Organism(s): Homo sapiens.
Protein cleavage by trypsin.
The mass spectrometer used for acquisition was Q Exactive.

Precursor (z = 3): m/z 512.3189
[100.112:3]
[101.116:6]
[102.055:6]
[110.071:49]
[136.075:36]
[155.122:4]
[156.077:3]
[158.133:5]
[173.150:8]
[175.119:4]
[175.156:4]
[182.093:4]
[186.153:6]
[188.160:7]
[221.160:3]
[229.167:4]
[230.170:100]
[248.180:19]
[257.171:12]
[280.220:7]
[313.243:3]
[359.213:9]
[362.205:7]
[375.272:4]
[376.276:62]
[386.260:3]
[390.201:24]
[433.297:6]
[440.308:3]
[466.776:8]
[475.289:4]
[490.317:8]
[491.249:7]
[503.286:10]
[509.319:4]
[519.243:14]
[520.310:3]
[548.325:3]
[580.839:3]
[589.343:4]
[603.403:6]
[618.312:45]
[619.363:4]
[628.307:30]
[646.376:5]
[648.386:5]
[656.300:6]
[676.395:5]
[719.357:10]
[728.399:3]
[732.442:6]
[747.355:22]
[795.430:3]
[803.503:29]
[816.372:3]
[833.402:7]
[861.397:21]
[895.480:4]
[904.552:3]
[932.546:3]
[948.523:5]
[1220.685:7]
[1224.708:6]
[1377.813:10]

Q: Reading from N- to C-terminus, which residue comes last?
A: The residue is lysine (K).

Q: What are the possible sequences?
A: (+229.16)-K(+229.16)TDELNK(+229.16) (confidence 0.98)

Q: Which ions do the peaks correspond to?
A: 102.06 (imm(E)), 230.17 (intact tag), 376.28 (y1), 466.78 (b4++), 490.32 (y2), 603.40 (y3), 732.44 (y4), 803.50 (b3), 904.55 (a4), 932.55 (b4), 948.52 (y6)